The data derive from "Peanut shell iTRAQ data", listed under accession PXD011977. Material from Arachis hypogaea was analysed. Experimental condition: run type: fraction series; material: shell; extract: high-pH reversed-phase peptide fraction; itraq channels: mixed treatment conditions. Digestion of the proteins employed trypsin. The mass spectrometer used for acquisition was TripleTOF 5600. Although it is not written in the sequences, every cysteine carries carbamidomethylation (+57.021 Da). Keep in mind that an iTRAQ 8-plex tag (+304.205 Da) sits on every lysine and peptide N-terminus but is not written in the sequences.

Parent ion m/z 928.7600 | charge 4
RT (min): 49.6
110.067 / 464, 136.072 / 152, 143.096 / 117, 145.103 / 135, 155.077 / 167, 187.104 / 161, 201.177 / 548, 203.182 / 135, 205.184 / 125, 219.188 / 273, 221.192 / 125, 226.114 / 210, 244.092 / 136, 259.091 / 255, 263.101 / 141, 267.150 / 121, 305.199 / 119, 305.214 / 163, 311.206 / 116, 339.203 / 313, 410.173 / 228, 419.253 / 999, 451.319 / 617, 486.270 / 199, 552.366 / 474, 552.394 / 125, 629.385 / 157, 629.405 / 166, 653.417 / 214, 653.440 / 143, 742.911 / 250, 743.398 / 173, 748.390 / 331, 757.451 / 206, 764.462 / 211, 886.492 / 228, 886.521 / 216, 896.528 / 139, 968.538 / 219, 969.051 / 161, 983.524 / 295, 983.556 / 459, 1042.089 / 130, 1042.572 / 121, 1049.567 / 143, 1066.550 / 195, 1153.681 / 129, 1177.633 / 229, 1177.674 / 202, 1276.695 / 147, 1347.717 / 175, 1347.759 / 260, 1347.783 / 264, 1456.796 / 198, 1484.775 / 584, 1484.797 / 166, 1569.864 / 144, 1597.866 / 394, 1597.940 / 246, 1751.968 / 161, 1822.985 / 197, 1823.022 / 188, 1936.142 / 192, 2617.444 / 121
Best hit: NPIQEYQVAHIPGALFFDVDGISDQTTK, probability 0.99
PTMs: only the fixed ones | Calculated mass: 3710.9405 Da | Precursor error: +18.9 ppm | Share of listed intensity explained: 44% | Cleavages seen: 17 of 27 | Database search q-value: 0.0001 | Precursor neutral mass: 3711.011 Da
Peak identities: 419.25 b1, 451.32 y1, 1484.78 b10, 552.37 y2, 1597.87 b11, 339.20 int. PIQ, 983.52 y6, 1177.63 b7, 410.17 int. FFD, 886.49 b5, 968.54 b15^2+, 653.42 y3, 757.45 b4, 486.27 int. PGALF, 1822.99 b14, 1347.72 b9, 305.21 cleaved tag, 1751.97 b13, 629.39 b3, 1276.70 b8, 1569.86 a11, 1049.57 b6